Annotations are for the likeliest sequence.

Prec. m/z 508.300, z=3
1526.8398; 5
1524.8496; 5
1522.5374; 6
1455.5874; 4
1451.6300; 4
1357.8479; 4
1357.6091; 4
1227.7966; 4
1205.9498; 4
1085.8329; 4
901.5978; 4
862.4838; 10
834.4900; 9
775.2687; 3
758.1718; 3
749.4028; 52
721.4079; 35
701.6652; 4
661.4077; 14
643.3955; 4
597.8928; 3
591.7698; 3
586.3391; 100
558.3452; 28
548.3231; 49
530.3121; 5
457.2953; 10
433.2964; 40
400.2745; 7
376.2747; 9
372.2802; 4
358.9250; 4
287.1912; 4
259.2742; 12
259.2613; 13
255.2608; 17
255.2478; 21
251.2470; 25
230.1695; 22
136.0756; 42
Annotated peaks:
mz,ion
376.2747,y1 +K[TMT6plex]
433.2964,y2 +G
548.3231,y3 +D
661.4077,y4 +L
287.1912,b1 +[TMT6plex]-G
400.2745,b2 +L
457.2953,b3 +G
586.3391,b4 +E
749.4028,b5 +Y
862.4838,b6 +L
530.3121,y3-H2O
643.3955,y4-H2O
372.2802,a2
558.3452,a4
721.4079,a5
834.4900,a6
136.0756,immonium Y
230.1695,whole tag
ID: [TMT6plex]-GLGEYLLDGK[TMT6plex]
Match probability: 99%
Could also be: none in contention
Mods: a TMT 6/10/11-plex tag on the N-terminus and a TMT 6/10/11-plex tag on K10 | Formula: C64[13C]8H117N13[15N]2O20 | Share of listed intensity explained: 74% | Source protein: Ferritin (MGAL_10B061171, A0A8B6GDF2) | Position in protein: 213-222 | Observed mass: 1521.878 Da

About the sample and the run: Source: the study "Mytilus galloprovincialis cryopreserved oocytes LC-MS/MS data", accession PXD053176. This sample is of Mytilus galloprovincialis origin. Experimental condition: material: oocytes; multiplexed conditions: seawater control, DMSO 1.5 M, ethylene glycol 1.5 M, each cryoprotectant with flash freezing or monitored slow freezing; fraction: 5. Protease: trypsin. The mass spectrometer used for acquisition was LTQ Orbitrap Elite.